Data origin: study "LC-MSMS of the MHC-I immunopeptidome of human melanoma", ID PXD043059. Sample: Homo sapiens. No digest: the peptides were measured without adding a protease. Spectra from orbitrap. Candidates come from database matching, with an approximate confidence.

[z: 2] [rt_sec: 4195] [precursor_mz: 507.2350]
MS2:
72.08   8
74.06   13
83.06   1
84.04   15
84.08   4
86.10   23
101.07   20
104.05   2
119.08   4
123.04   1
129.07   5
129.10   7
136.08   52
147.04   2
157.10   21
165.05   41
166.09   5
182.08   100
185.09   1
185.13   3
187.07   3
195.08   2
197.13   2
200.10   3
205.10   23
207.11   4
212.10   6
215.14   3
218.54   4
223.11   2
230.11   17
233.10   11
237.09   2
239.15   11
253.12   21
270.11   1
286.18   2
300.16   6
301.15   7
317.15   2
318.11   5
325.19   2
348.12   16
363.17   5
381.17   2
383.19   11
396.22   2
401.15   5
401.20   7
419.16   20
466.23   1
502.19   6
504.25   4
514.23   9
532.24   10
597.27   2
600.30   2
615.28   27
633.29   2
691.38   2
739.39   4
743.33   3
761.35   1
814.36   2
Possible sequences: {"TMDALTQAY": "99%"}
PTMs: none
Elemental formula: C43H68N10O16S
Theoretical neutral mass: 1012.4535 Da
Precursor mass error: +1.9 ppm
Intensity explained: 73%
Bonds covered: 7 of 8
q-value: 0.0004
Taxon: Homo sapiens
Precursor neutral mass: 1012.455 Da
Fragment annotation: 182.08 = y1, 253.12 = y2, 381.17 = y3, 233.10 = b2, 348.12 = b3, 419.16 = b4, 532.24 = b5, 633.29 = b6, 761.35 = b7, 363.17 = y3-H2O, 401.15 = b4-H2O, 514.23 = b5-H2O, 615.28 = b6-H2O, 74.06 = a1, 205.10 = a2, 504.25 = a5, 185.13 = int(AL), 187.07 = int(DA), 197.13 = int(LT-H2O), 200.10 = int(QA), 212.10 = int(TQ-H2O), 215.14 = int(LT), 230.11 = int(TQ), 286.18 = int(ALT), 300.16 = int(DAL), 301.15 = int(TQA), 318.11 = int(MDA), 401.20 = int(DALT), 84.04 = immonium Q-NH3, 86.10 = immonium L/I, 101.07 = immonium Q, 104.05 = immonium M, 136.08 = immonium Y